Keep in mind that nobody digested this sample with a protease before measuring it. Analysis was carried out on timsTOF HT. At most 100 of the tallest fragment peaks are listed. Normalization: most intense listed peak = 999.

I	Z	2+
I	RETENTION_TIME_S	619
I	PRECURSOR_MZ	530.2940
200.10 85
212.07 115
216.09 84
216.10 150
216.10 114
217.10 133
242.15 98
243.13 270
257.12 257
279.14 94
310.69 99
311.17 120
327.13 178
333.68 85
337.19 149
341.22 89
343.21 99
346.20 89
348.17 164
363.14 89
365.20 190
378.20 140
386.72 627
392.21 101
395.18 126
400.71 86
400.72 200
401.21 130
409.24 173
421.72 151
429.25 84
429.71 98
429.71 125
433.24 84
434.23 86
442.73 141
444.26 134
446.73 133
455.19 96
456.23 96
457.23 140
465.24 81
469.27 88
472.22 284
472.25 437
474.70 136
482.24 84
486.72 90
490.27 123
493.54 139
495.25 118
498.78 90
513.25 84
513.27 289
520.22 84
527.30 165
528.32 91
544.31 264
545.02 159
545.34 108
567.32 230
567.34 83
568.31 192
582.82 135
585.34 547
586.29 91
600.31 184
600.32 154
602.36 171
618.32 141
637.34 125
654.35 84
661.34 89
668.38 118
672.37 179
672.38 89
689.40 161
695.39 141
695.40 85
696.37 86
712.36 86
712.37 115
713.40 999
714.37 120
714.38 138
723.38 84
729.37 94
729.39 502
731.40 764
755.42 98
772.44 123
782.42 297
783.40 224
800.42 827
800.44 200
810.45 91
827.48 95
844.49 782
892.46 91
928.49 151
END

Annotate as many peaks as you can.
216.10 [b2]; 243.13 [y2-NH3]; 311.17 [b3-H2O]; 365.20 [b7^2+]; 392.21 [b8-NH3^2+]; 400.71 [b8^2+]; 401.21 [int. KSQG]; 456.23 [b9-NH3^2+]; 544.31 [b5]; 586.29 [y6-NH3]; 672.37 [b6]; 712.36 [b7-NH3]; 713.40 [y7-H2O]; 714.38 [y7-NH3]; 729.39 [b7]; 731.40 [y7]; 772.44 [a8]; 782.42 [b8-H2O]; 783.40 [b8-NH3]; 800.42 [b8]; 844.49 [y8]; 928.49 [b9]

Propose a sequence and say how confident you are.
* SQLKSQGAQL: 99%

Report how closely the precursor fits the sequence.
Calculated m/z 530.2933 implies an error of +1.3 ppm.

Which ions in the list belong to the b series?
b2, b5, b6, b7, b8 and b9.

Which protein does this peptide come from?
Svs2 protein (Semg1, Q3B802), residues 231 to 240 (other genes whose proteins hold it: 1).

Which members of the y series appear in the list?
y7 and y8.